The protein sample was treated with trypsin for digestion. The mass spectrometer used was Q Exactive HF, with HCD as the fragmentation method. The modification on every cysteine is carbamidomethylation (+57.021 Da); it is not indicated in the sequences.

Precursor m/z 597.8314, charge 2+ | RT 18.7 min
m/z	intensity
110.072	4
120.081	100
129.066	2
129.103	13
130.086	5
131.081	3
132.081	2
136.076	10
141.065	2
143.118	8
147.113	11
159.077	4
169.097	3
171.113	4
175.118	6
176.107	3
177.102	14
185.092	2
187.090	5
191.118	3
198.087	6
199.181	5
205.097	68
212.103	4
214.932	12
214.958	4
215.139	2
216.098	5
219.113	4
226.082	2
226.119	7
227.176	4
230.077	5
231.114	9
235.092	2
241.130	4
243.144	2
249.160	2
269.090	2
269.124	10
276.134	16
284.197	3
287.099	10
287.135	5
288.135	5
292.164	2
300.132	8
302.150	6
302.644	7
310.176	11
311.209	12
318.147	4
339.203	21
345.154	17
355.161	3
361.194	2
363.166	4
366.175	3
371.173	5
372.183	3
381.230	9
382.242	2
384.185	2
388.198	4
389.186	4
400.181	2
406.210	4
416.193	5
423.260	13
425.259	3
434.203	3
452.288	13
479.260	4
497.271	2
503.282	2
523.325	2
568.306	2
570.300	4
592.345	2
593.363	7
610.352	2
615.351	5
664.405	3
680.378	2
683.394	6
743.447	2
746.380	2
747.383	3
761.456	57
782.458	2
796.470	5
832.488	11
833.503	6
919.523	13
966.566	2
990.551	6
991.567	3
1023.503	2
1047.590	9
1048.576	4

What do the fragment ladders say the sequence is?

With a charge of 2+, the precursor at m/z 597.8314 amounts to 1193.648 Da as a neutral molecule.

y ladder from the C-terminus, baseline water + proton = 19.018:
y1 147.113: +128.095 = K
y2 310.176: +163.063 = Y
y3 423.260: +113.084 = L/I
y5 593.363: +170.103 = maybe A + V, or G + L/I; order not shown
y6 664.405: +71.042 = A
y7 761.456: +97.051 = P
y8 832.488: +71.032 = A
y9 919.523: +87.035 = S
y10 990.551: +71.028 = A
y11 1047.590: +57.039 = G
From: last y ion; to: whole peptide (MH+); difference: 147.07 = F

b series, reading in from the N-terminus, initial value a proton (1.007):
b2 205.097: +204.090 = maybe F + G; order not shown
b3 276.134: +71.037 = A
b4 363.166: +87.032 = S
b5 434.203: +71.037 = A

Result: FGASAPA<gap 170.103>LYK, incomplete where a mass is shown. L = Leu or Ile.

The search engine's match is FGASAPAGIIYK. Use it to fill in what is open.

170.103 = GI (calculated 170.106)
The peptide's calculated mass is 1193.644 Da.

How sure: confident
Fragment ions: 147.11 y1 +K, 310.18 y2 +Y, 423.26 y3 +I, 593.36 y5 +GI, 664.41 y6 +A, 761.46 y7 +P, 381.23 y7++, 832.49 y8 +A, 919.52 y9 +S, 990.55 y10 +A, 1047.59 y11 +G, 205.10 b2 +FG, 276.13 b3 +A, 363.17 b4 +S, 434.20 b5 +A, 129.10 y1-H2O, 130.09 y1-NH3, 292.16 y2-H2O, 187.09 b2-H2O, 345.15 b4-H2O, 416.19 b5-H2O, 177.10 a2, 406.21 a5, 129.07 internal-GA, 131.08 internal-AS-CO, 141.07 internal-AS-H2O, 143.12 internal-GI-CO, 159.08 internal-AS, 169.10 internal-AP, 171.11 internal-GI, 198.09 internal-GAS-H2O, 199.18 internal-II-CO, 216.10 internal-GAS, 226.12 internal-PAG, 227.18 internal-II, 284.20 internal-GII, 287.14 internal-GASA, 339.20 internal-PAGI, 452.29 internal-PAGII, 615.35 internal-PAGIIY, 120.08 immonium F, 136.08 immonium Y